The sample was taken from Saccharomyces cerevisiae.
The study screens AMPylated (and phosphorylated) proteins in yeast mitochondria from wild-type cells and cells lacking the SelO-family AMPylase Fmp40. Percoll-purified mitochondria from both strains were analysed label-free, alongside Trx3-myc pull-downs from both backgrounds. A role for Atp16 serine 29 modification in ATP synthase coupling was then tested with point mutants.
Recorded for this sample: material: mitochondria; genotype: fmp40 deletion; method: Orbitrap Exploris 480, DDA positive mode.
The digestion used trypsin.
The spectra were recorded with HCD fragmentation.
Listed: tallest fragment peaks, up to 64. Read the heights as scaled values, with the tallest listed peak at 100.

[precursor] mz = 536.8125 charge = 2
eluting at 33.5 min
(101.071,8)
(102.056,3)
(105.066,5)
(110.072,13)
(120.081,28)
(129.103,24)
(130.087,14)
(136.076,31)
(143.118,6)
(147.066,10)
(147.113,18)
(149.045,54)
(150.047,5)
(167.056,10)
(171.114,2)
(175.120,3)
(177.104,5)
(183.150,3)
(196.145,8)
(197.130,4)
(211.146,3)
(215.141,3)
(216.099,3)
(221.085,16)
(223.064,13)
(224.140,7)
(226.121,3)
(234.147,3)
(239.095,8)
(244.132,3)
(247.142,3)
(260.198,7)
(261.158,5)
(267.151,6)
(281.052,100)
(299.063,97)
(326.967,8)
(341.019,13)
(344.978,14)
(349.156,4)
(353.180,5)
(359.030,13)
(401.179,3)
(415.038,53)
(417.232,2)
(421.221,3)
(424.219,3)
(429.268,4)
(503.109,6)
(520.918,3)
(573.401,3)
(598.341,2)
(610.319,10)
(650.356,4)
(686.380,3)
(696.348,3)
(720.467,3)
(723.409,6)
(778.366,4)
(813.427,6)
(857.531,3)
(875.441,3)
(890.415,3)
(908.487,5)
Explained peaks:
y1 +K	147.11
y2 +L	260.20
y5 +TIV	573.40
y6 +F	720.47
y7 +H	857.53
y7 2+	429.27
b2 +SQ	216.10
b7	813.43
y1-H2O	129.10
y1-NH3	130.09
b6-H2O	696.35
Imm-Q	101.07
Imm-H	110.07
Imm-F	120.08
Proposed sequence: SQHFTIVLK [0.99]
Chemical formula: C50H81N13O13
Theoretical neutral mass: 1071.6077 Da
Source protein: Meiotic sister-chromatid recombination protein 6, mitochondrial (MSC6, Q08818)
Taxon: Saccharomyces cerevisiae